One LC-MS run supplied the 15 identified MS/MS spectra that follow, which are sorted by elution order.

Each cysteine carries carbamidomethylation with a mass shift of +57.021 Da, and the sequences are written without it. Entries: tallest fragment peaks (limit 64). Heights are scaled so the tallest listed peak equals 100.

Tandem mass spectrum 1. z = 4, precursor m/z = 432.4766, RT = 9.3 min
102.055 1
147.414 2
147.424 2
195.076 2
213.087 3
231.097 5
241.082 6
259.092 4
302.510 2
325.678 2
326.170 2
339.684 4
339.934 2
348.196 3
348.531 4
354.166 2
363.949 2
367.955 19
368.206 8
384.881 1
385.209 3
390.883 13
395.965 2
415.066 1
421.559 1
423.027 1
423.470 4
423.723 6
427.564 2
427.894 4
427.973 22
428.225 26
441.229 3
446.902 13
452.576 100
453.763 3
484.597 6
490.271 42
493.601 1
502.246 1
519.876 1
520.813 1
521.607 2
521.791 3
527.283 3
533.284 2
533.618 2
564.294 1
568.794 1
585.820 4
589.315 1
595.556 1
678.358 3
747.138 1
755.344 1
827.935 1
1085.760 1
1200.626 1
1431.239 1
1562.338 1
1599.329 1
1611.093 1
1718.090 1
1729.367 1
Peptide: EELGQQHPRHSRPR, 90%
Error: +0.1 ppm
Fragment annotation:
y(11)³⁺: 452.576
y(12)³⁺: 490.271
p-H2O⁴⁺ isotope: 428.225
p-H2O⁴⁺: 427.973
y(12)⁴⁺: 367.955
y(9)³⁺: 390.883
y(12)⁴⁺ isotope: 368.206
b(2)-H2O: 241.082
a(2): 231.097
y(9)²⁺: 585.820
b(2): 259.092
y(8)³⁺ isotope: 348.531
y(11)⁴⁺: 339.684
y(8)³⁺: 348.196
y(8)²⁺: 521.791
y(11)²⁺: 678.358
y(13)³⁺ isotope: 533.618
y(13)³⁺: 533.284
b(3)-H2O: 354.166
y(7)³⁺: 302.510
y(11)⁴⁺ isotope: 339.934
a(1): 102.055

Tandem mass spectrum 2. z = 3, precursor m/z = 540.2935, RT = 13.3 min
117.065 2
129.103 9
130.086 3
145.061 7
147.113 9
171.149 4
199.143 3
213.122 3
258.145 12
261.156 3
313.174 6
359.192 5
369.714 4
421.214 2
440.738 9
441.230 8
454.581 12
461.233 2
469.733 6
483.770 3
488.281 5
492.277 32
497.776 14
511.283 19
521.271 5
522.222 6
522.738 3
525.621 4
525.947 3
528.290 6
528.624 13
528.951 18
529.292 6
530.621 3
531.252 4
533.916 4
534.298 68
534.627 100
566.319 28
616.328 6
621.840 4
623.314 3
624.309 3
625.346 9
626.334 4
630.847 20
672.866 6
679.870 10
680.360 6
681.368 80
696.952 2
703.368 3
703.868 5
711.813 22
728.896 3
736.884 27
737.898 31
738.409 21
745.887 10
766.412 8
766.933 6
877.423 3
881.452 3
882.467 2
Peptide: SGLTEHQKIHNINK, 99%
Error: -0.0 ppm
Fragment annotation:
p-NH3³⁺: 534.627
y(11)²⁺: 681.368
p-H2O³⁺: 534.298
y(12)³⁺: 492.277
y(12)²⁺: 737.898
y(9)²⁺: 566.319
b(13)²⁺: 736.884
y(10)²⁺: 630.847
y(13)³⁺: 511.283
b(9)²⁺: 497.776
b(3): 258.145
y(11)³⁺: 454.581
b(12)²⁺: 679.870
y(5): 625.346
y(1): 147.113
y(1)-H2O: 129.103
y(13)²⁺: 766.412
b(8)²⁺: 441.230
b(2): 145.061
y(5)²⁺: 313.174
y(11)-NH3²⁺: 672.866
y(4): 488.281
b(4): 359.192
y(10)-H2O²⁺: 621.840
y(6)²⁺: 369.714
y(2): 261.156
y(12)-H2O²⁺: 728.896
y(1)-NH3: 130.086
b(8): 881.452
b(11)²⁺: 623.314
a(2): 117.065

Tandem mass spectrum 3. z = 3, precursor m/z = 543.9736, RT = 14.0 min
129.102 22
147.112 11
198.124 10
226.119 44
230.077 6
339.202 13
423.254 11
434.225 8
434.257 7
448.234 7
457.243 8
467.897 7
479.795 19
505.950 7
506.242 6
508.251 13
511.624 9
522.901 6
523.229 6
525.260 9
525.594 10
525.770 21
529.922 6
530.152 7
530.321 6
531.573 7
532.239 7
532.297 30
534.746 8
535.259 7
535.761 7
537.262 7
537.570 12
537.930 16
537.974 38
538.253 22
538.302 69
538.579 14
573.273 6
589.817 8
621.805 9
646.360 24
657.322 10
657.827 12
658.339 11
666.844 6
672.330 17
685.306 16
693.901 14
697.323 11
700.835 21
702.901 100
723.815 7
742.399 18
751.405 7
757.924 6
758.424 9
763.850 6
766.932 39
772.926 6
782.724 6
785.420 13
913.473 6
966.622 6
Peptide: PQLIKHQITHTGEK, 99%
Error: -0.5 ppm
Fragment annotation:
y(12)²⁺: 702.901
p-NH3³⁺: 538.302
b(2): 226.119
y(13)²⁺: 766.932
p-H2O³⁺: 537.974
y(11)²⁺: 646.360
y(1)-H2O: 129.102
y(9)²⁺: 525.770
b(8)²⁺: 479.795
b(13)²⁺: 742.399
y(6): 672.330
y(12)-H2O²⁺: 693.901
y(7): 785.420
b(3): 339.202
y(1): 147.112
b(7)²⁺: 423.254
a(2): 198.124
y(13)³⁺: 511.624
y(13)-NH3²⁺: 758.424
y(10)²⁺: 589.817
y(8)²⁺: 457.243
y(4): 434.225
y(8)-H2O²⁺: 448.234
y(13)-H2O²⁺: 757.924
y(8): 913.473
b(9)²⁺: 530.321

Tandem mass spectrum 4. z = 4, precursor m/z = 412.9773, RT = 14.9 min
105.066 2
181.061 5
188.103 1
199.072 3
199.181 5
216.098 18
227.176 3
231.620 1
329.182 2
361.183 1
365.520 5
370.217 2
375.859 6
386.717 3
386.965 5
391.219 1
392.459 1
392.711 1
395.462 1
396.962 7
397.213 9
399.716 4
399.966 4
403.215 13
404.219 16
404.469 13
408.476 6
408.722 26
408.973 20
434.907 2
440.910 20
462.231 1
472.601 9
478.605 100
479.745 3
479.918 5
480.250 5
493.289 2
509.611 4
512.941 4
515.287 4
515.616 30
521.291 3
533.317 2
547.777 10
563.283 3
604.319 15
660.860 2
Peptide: SQLILHTRTHTGER, 99%
Error: -0.2 ppm
Fragment annotation:
y(12)³⁺: 478.605
p-NH3⁴⁺: 408.722
p-NH3⁴⁺ isotope: 408.973
y(11)³⁺: 440.910
b(2): 216.098
y(10)²⁺: 604.319
y(10)³⁺: 403.215
y(9)²⁺: 547.777
p-H2O⁴⁺: 408.476
internal LI-CO: 199.181
y(9)³⁺: 365.520
y(13)³⁺: 521.291
internal LI: 227.176
b(2)-NH3: 199.072
b(3): 329.182
y(11)²⁺: 660.860
y(13)⁴⁺: 391.219
y(4): 462.231
a(2): 188.103
y(3): 361.183
y(4)²⁺: 231.620

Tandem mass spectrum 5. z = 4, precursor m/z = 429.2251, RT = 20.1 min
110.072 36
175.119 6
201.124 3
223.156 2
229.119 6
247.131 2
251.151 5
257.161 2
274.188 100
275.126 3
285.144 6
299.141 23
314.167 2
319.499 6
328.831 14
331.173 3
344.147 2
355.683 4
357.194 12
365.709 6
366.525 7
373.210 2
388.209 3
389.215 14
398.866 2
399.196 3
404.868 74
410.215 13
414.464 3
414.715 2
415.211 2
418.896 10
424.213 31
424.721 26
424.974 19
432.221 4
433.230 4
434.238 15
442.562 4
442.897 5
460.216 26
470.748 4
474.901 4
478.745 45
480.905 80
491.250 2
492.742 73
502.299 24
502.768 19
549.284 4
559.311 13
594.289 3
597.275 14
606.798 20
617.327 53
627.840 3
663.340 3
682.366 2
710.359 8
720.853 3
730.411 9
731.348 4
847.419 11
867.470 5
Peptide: RSSEHIHHIDLDVR, 99%
Error: +0.4 ppm
Fragment annotation:
y(2): 274.188
b(12)³⁺: 480.905
b(10)³⁺: 404.868
b(8)²⁺: 492.742
y(5): 617.327
H immonium: 110.072
b(7)²⁺: 424.213
p-H2O⁴⁺: 424.721
b(4): 460.216
y(4): 502.299
b(5)²⁺: 299.141
b(10)²⁺: 606.798
p-NH3⁴⁺: 424.974
y(8)²⁺: 502.768
y(7)²⁺: 434.238
b(5): 597.275
b(8)³⁺: 328.831
y(3): 389.215
y(9)²⁺: 559.311
y(6)-NH3²⁺: 357.194
b(7): 847.419
y(10)³⁺: 418.896
y(6): 730.411
b(6): 710.359
b(9)³⁺: 366.525
y(6)²⁺: 365.709
y(1): 175.119
internal ID: 229.119
internal HI: 251.151
y(7): 867.470
b(11)³⁺ isotope: 442.897
b(6)²⁺: 355.683
a(4): 432.221
b(9)²⁺: 549.284
b(11)³⁺: 442.562
b(3): 331.173
internal ID-CO: 201.124
y(10)²⁺: 627.840
b(11)²⁺: 663.340
internal HH: 275.126
internal HIH: 388.209
b(12)²⁺: 720.853
b(7)-H2O²⁺: 415.211
internal HI-CO: 223.156
y(9)³⁺: 373.210
a(6): 682.366
internal HH-CO: 247.131
y(2)-NH3: 257.161
internal DLD: 344.147

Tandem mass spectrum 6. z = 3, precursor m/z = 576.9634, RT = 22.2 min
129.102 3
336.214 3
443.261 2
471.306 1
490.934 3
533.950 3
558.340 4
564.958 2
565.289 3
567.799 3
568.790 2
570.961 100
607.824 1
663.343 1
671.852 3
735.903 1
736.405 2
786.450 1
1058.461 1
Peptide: EEKQDVDVDLSAKPR, 99%
Error: -0.4 ppm
Fragment annotation:
p-H2O³⁺: 570.961
y(5): 558.340
y(6)²⁺: 336.214
y(14)³⁺: 533.950
y(12)²⁺: 671.852
y(13)³⁺: 490.934
y(8)²⁺: 443.261
y(13)²⁺ isotope: 736.405
y(11)²⁺: 607.824
y(7): 786.450
y(4): 471.306
y(13)²⁺: 735.903
b(9): 1058.461
y(12)-NH3²⁺: 663.343

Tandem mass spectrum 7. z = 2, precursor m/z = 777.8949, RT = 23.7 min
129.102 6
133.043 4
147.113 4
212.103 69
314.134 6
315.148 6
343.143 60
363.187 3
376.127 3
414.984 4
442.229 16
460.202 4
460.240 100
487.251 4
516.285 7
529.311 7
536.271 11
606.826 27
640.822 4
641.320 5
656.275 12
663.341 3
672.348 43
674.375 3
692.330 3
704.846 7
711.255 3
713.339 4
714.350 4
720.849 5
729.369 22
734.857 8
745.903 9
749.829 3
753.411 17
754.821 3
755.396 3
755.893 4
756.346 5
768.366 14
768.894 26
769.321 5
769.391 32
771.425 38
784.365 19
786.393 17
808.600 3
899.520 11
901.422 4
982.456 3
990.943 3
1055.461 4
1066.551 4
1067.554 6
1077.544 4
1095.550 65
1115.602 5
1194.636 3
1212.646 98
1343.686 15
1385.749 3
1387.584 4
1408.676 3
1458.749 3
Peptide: PNMPSEKPTIPSEK, 99%
Error: -0.4 ppm
Fragment annotation:
y(4): 460.240
y(11): 1212.646
b(2): 212.103
b(10): 1095.550
b(3): 343.143
y(12)²⁺: 672.348
y(7): 771.425
p-H2O²⁺ isotope: 769.391
y(11)²⁺: 606.826
p-H2O²⁺: 768.894
y(13)²⁺: 729.369
b(7): 784.365
y(7)-H2O: 753.411
y(4)-H2O: 442.229
y(12): 1343.686
b(6): 656.275
y(8): 899.520
b(13)²⁺: 704.846
a(10): 1067.554
y(1)-H2O: 129.102
internal PSE: 314.134
a(3): 315.148
y(10): 1115.602
y(13)-NH3²⁺: 720.849
b(10)-H2O: 1077.544
y(1): 147.113
y(6): 674.375
y(3): 363.187
b(13): 1408.676
y(11)-H2O: 1194.636
y(12)-H2O²⁺: 663.341

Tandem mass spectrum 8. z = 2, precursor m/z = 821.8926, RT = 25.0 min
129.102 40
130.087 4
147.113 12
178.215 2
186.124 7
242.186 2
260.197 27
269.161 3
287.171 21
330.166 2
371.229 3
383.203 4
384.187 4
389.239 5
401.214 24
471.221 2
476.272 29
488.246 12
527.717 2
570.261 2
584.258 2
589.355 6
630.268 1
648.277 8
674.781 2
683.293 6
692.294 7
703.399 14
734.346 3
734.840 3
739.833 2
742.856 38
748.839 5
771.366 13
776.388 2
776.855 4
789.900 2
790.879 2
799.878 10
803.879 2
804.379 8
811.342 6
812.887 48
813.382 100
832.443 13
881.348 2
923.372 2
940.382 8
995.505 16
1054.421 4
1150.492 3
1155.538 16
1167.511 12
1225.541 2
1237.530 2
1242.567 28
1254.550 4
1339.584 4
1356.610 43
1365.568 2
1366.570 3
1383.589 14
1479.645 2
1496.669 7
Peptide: TGKNSCYENISELK, 99%
Error: +2.3 ppm
Fragment annotation:
p-NH3²⁺: 813.382
p-H2O²⁺: 812.887
y(11): 1356.610
y(1)-H2O: 129.102
y(12)²⁺: 742.856
y(4): 476.272
y(10): 1242.567
y(2): 260.197
b(4): 401.214
b(3): 287.171
y(8): 995.505
y(9): 1155.538
y(6): 703.399
b(12): 1383.589
y(13)²⁺: 771.366
y(7): 832.443
b(5): 488.246
y(1): 147.113
b(10): 1167.511
b(6): 648.277
b(8): 940.382
b(12)²⁺: 692.294
b(13): 1496.669
internal GK: 186.124
b(7): 811.342
b(12)-H2O²⁺: 683.293
y(5): 589.355
y(3): 389.239
b(13)²⁺: 748.839
b(4)-NH3: 384.187
b(4)-H2O: 383.203
b(9): 1054.421
b(11): 1254.550
y(11)-NH3: 1339.584
y(1)-NH3: 130.087
b(10)-NH3: 1150.492
y(12)-NH3²⁺: 734.346
y(3)-H2O: 371.229
b(3)-H2O: 269.161
b(12)-NH3: 1366.570
b(5)-NH3: 471.221
b(13)-H2O²⁺: 739.833
b(10)²⁺: 584.258
y(10)-NH3: 1225.541
y(2)-H2O: 242.186
b(12)-H2O: 1365.568
b(13)-NH3: 1479.645
internal ISE: 330.166
b(9)²⁺: 527.717
b(6)-H2O: 630.268

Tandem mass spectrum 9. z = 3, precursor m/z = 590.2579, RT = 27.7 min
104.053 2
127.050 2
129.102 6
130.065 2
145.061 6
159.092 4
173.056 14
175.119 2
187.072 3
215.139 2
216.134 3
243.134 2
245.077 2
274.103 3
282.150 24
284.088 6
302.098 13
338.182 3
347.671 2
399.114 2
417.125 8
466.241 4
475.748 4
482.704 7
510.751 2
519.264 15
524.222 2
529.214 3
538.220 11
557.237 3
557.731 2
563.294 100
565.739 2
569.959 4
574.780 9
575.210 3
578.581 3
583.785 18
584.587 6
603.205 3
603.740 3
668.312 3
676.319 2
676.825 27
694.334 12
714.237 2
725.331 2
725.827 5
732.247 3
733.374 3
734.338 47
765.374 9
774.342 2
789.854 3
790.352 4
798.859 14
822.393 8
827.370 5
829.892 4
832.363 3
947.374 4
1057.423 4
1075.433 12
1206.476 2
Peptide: DGEDWESKQMPQYR, 99%
Error: -0.2 ppm
Fragment annotation:
y(4): 563.294
y(11)²⁺: 734.338
y(10)²⁺: 676.825
y(4)²⁺: 282.150
y(9)²⁺: 583.785
y(8)²⁺: 519.264
y(12)²⁺: 798.859
b(2): 173.056
b(3): 302.098
y(5): 694.334
b(9): 1075.433
b(9)²⁺: 538.220
y(9)-H2O²⁺: 574.780
b(4): 417.125
y(6): 822.393
a(2): 145.061
p-NH3³⁺: 584.587
b(3)-H2O: 284.088
y(11)-NH3²⁺: 725.827
y(13)²⁺: 827.370
y(12)-NH3²⁺: 790.352
y(7)²⁺: 475.748
b(9)-H2O: 1057.423
y(3): 466.241
b(8): 947.374
W immonium: 159.092
b(5): 603.205
b(6): 732.247
b(9)-H2O²⁺: 529.214
internal SK: 216.134
y(10)-NH3²⁺: 668.312
y(12)-H2O²⁺: 789.854
internal GE: 187.072
y(2): 338.182
a(5): 575.210
a(3): 274.103
b(10)²⁺: 603.740
b(4)-H2O: 399.114
y(5)²⁺: 347.671
y(1): 175.119
b(10): 1206.476
M immonium: 104.053
internal ED: 245.077
y(8)-NH3²⁺: 510.751
b(6)-H2O: 714.237
y(11)-H2O²⁺: 725.331

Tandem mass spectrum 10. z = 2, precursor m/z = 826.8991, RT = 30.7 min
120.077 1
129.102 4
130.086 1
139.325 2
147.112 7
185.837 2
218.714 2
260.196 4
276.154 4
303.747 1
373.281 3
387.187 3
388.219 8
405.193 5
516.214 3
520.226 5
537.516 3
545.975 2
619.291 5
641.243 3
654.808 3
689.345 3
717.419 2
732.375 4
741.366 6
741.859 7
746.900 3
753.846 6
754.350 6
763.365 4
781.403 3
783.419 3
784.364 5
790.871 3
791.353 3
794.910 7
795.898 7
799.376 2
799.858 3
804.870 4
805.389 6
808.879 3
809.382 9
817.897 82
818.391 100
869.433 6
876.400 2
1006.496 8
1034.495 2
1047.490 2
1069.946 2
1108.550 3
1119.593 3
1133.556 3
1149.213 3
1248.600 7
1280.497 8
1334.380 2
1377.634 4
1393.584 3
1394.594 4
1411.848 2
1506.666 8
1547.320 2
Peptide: EFQELHHLVDEEK, 99%
Error: -0.3 ppm
Fragment annotation:
p-NH3²⁺: 818.391
p-H2O²⁺: 817.897
y(8): 1006.496
b(12): 1506.666
b(10): 1248.600
y(1): 147.112
b(12)²⁺ isotope: 754.350
y(7): 869.433
b(12)²⁺: 753.846
y(3): 405.193
y(4): 520.226
b(6): 784.364
y(5): 619.291
y(2): 276.154
y(1)-H2O: 129.102
b(11): 1377.634
y(6): 732.375
y(9): 1119.593
b(9): 1133.556
y(3)-H2O: 387.187
b(4)-H2O: 516.214
b(8): 1034.495
y(1)-NH3: 130.086

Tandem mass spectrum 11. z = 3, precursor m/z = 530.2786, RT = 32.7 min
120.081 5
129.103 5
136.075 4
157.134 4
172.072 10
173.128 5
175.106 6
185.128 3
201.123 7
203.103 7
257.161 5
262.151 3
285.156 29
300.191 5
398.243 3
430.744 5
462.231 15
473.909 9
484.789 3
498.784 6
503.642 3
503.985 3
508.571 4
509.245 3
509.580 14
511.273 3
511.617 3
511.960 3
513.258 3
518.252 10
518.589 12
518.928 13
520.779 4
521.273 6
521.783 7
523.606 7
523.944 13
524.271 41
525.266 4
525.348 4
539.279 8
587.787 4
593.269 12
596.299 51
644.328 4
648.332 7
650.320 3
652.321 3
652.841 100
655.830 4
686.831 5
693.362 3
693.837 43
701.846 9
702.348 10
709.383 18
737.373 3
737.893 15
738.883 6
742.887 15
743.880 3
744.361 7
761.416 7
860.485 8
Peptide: NGLINTRNLMAESR, 99%
Error: -0.7 ppm
Fragment annotation:
y(11)²⁺: 652.841
y(10)²⁺: 596.299
p-H2O³⁺: 524.271
b(3): 285.156
y(12)²⁺: 709.383
y(13)²⁺: 737.893
y(4): 462.231
y(5): 593.269
b(2): 172.072
y(9)²⁺: 539.279
b(9)²⁺: 498.784
a(3): 257.161
y(10)-NH3²⁺: 587.787
y(11)-NH3²⁺: 644.328
b(12)-NH3²⁺: 655.830
b(4): 398.243
y(2): 262.151

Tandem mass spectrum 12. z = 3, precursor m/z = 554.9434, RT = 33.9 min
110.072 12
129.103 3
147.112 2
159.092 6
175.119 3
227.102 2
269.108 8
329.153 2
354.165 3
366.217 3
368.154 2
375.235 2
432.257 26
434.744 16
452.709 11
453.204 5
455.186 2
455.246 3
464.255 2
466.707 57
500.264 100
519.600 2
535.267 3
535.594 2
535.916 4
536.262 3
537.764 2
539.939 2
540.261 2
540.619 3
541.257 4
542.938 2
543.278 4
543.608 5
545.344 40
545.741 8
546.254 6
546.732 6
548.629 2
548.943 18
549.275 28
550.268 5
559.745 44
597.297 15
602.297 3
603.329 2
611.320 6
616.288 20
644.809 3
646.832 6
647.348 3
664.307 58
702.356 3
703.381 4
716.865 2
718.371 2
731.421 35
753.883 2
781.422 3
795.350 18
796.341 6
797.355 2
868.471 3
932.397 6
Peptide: RYAGTDMHWIGLSR, 99%
Error: -0.8 ppm
Fragment annotation:
y(8)²⁺: 500.264
b(6): 664.307
b(8)²⁺: 466.707
b(9)²⁺: 559.745
y(5): 545.344
y(6): 731.421
b(5): 549.275
y(4): 432.257
b(10)²⁺: 616.288
p-H2O³⁺: 548.943
b(7): 795.350
y(7)²⁺: 434.744
H immonium: 110.072
internal MH: 269.108
W immonium: 159.092
b(8): 932.397
y(1): 175.119
y(7): 868.471
y(6)²⁺: 366.217
y(3): 375.235
internal MHW: 455.186

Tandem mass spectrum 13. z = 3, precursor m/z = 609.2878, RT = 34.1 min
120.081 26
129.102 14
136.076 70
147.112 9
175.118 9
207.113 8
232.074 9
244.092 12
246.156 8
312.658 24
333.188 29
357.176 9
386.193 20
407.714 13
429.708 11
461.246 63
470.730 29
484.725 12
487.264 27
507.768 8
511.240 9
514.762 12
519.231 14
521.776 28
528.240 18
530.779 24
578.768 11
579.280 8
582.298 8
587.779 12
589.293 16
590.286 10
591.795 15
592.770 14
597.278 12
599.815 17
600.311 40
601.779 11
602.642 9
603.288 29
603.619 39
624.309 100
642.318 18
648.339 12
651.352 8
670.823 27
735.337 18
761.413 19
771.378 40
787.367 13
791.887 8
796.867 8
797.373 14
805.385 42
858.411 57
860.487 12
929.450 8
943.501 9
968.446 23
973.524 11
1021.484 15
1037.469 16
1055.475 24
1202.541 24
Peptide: ENRLEYYSFYQSAR, 98%
Error: -0.8 ppm
Fragment annotation:
y(5): 624.309
Y immonium: 136.076
y(4): 461.246
y(7): 858.411
b(6): 805.385
y(6): 771.378
p-NH3³⁺: 603.619
p-H2O³⁺: 603.288
y(3): 333.188
F immonium: 120.081
b(9): 1202.541
y(5)²⁺: 312.658
b(8): 1055.475
b(7): 968.446
y(6)²⁺: 386.193
b(8)²⁺: 528.240
b(5): 642.318
b(8)-H2O: 1037.469
y(8): 1021.484
y(9)²⁺: 592.770
b(8)-H2O²⁺: 519.231
b(6)-H2O: 787.367
b(2): 244.092
b(7)²⁺: 484.725
y(7)²⁺: 429.708
b(9)²⁺: 601.779
y(1): 175.118
y(8)²⁺: 511.240
y(12)²⁺: 791.887
y(2): 246.156

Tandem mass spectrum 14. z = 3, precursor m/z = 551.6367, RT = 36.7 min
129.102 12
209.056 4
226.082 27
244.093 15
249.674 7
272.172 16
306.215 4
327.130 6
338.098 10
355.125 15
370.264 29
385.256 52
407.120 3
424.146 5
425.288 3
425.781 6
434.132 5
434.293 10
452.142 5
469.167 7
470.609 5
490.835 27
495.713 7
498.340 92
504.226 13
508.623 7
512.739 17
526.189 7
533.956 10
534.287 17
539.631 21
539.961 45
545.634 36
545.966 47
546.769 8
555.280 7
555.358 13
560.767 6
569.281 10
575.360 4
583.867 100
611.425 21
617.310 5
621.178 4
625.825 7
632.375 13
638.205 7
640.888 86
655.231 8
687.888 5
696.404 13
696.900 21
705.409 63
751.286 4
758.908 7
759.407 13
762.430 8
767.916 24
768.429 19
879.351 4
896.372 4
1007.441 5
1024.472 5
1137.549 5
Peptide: ENENGELQKIILPR, 99%
Error: -0.6 ppm
Fragment annotation:
y(10)²⁺: 583.867
y(4): 498.340
y(11)²⁺: 640.888
y(12)²⁺: 705.409
y(3): 385.256
p-NH3³⁺: 545.966
p-H2O³⁺: 545.634
y(6)²⁺: 370.264
y(8)²⁺: 490.835
b(2)-H2O: 226.082
y(5): 611.425
y(12)-NH3²⁺: 696.900
b(9)-H2O²⁺: 512.739
y(2): 272.172
b(3)-H2O: 355.125
b(2): 244.093
y(12)-H2O²⁺: 696.404
y(9)²⁺: 555.358
y(11)-NH3²⁺: 632.375
b(10)-H2O²⁺: 569.281
y(7)²⁺: 434.293
b(6)-H2O: 655.231
y(13)²⁺: 762.430
y(13)³⁺: 508.623
b(5)-H2O: 526.189
b(4)-H2O: 469.167
y(4)²⁺: 249.674
b(11)-H2O²⁺: 625.825
y(7)-NH3²⁺: 425.781
y(12)³⁺: 470.609
b(10)-H2O: 1137.549
b(9)-H2O: 1024.472
b(8)-H2O: 896.372
y(5)²⁺: 306.215

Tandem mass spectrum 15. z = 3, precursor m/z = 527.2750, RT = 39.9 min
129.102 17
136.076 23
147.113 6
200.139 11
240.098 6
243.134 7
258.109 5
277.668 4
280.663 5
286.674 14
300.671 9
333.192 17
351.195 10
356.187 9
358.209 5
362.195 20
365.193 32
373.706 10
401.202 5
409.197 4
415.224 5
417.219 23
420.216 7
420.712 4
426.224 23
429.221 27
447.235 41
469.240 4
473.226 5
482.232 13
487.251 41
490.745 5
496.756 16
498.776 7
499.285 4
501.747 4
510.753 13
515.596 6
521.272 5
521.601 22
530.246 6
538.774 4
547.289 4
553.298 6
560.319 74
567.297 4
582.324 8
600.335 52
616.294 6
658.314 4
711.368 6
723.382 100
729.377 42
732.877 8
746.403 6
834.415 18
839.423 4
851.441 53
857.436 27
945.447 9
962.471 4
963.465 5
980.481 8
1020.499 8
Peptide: AKGTELEQYLNWK, 99%
Error: -0.7 ppm
Fragment annotation:
y(5): 723.382
y(4): 560.319
y(6): 851.441
b(6): 600.335
b(7): 729.377
y(3): 447.235
b(5): 487.251
b(7)²⁺: 365.193
b(8): 857.436
b(8)²⁺: 429.221
y(6)²⁺: 426.224
Y immonium: 136.076
p-NH3³⁺: 521.601
y(5)²⁺: 362.195
y(6)-NH3: 834.415
y(2): 333.192
y(1)-H2O: 129.102
y(7)-NH3²⁺: 482.232
b(9)²⁺: 510.753
b(2): 200.139
b(7)-H2O²⁺: 356.187
b(6)²⁺: 300.671
b(6)-H2O: 582.324
b(9): 1020.499
y(7): 980.481
b(8)-H2O²⁺: 420.216
internal EL: 243.134
internal EQ-H2O: 240.098
b(7)-H2O: 711.368
y(1): 147.113
y(4)²⁺: 280.663
y(7)-NH3: 963.465
y(7)²⁺: 490.745
internal EQ: 258.109
internal TELE: 473.226
internal GTEL: 401.202
b(4): 358.209
p-H2O³⁺: 521.272
b(5)-H2O: 469.240
y(7)-H2O: 962.471
b(10)²⁺: 567.297
y(8)-NH3²⁺: 538.774
y(8)²⁺: 547.289
b(9)-H2O²⁺: 501.747
b(8)-H2O: 839.423
b(8)-NH3²⁺: 420.712

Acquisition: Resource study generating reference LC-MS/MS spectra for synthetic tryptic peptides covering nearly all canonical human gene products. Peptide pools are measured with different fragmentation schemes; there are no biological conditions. Experimental condition: run type: standard. The experiment used HCD for fragmentation. Origin: chemical peptide synthesis.